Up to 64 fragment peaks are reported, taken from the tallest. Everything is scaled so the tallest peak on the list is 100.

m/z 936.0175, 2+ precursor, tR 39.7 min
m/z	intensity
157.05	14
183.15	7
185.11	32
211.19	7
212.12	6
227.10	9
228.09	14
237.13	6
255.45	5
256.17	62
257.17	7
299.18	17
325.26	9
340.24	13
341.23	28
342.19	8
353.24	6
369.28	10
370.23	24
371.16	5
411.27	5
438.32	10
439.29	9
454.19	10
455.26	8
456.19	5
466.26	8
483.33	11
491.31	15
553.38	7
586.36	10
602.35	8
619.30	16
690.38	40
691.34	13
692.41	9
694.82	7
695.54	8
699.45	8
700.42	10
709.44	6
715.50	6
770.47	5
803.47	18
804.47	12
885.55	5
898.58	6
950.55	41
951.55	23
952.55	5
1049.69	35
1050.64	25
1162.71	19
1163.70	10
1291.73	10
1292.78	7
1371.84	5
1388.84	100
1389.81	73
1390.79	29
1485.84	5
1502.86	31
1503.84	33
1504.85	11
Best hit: IAAINPEIVFIAQGSEAK
Confidence: 99%
Other contenders: nothing close
Theoretical neutral mass: 1870.0200 Da; Precursor mass error: +0.2 ppm; Cleavages seen: 12 of 17; Residues whose order the peaks leave open: I1-A2, G14-K18
Labelled peaks:
y5 491.31
y6 619.30
y7 690.38
y8 803.47
y9 950.55
y10 1049.69
y11 1162.71
y12 1291.73
y13 1388.84
y13 2+ 694.82
y14 1502.86
b2 185.11
b3 256.17
b4 369.28
b5 483.33
b7 709.44
y6-NH3 602.35
y13-NH3 1371.84
y14-NH3 1485.84
b5-NH3 466.26
a2 157.05
a3 228.09
a4 341.23
y9 isotope 951.55
y12 isotope 1292.78
y13 isotope 1389.81
y14 isotope 1503.84

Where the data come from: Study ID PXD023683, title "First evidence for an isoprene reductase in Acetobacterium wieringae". Experimental condition: organism: enrichment culture (Acetobacterium wieringae and Comamonas sp.); material: cells; medium: H2/bicarbonate minimal medium; treatment: no isoprene; time: 10 days. The digest was prepared with trypsin. How were the spectra acquired? On Orbitrap Fusion Lumos, using HCD. Fragment tolerance: 0.5 m/z.